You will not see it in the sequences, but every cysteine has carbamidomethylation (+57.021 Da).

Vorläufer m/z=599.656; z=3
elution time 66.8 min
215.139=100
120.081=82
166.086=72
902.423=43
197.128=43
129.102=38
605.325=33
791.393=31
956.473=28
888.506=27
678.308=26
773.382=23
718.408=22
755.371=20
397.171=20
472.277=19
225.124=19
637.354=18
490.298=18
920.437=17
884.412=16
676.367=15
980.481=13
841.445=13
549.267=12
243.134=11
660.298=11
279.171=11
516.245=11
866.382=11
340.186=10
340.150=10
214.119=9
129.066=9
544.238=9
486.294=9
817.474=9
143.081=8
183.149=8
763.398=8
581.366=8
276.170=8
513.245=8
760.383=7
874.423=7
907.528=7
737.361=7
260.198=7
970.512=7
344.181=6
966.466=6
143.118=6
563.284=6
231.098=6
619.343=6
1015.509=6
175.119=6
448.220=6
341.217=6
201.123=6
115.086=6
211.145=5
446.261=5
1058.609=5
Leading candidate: SNNLEHTLAVIDTITR
Certainty: high, 90%
Close rivals: nothing close
Modifications: none | Formula: C76H129N23O27 | Neutral mass: 1795.946 Da | Residues whose order the peaks leave open: S1-L8, T13-I14
What each peak is:
215.139=100 "?"
120.081=82 "?"
166.086=72 "?"
902.423=43 "?"
197.128=43 "?"
129.102=38 "?"
605.325=33 "y5"
791.393=31 "?"
956.473=28 "?"
888.506=27 "y8"
678.308=26 "?"
773.382=23 "?"
718.408=22 "y6"
755.371=20 "?"
397.171=20 "?"
472.277=19 "?"
225.124=19 "?"
637.354=18 "?"
490.298=18 "y4"
920.437=17 "?"
884.412=16 "?"
676.367=15 "y12-NH3^2"
980.481=13 "b9"
841.445=13 "?"
549.267=12 "?"
243.134=11 "?"
660.298=11 "?"
279.171=11 "?"
516.245=11 "?"
866.382=11 "?"
340.186=10 "?"
340.150=10 "?"
214.119=9 "?"
129.066=9 "?"
544.238=9 "?"
486.294=9 "?"
817.474=9 "y7"
143.081=8 "?"
183.149=8 "?"
763.398=8 "?"
581.366=8 "?"
276.170=8 "y2"
513.245=8 "?"
760.383=7 "?"
874.423=7 "?"
907.528=7 "?"
737.361=7 "?"
260.198=7 "?"
970.512=7 "?"
344.181=6 "?"
966.466=6 "?"
143.118=6 "?"
563.284=6 "?"
231.098=6 "?"
619.343=6 "?"
1015.509=6 "?"
175.119=6 "y1"
448.220=6 "?"
341.217=6 "?"
201.123=6 "?"
115.086=6 "?"
211.145=5 "?"
446.261=5 "?"
1058.609=5 "?"

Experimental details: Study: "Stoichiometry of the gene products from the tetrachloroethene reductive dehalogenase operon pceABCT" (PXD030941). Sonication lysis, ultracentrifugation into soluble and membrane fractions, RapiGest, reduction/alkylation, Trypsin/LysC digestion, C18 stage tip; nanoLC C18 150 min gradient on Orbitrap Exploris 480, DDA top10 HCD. Proteolysis was carried out with trypsin. Instrument of acquisition: Orbitrap Exploris 480.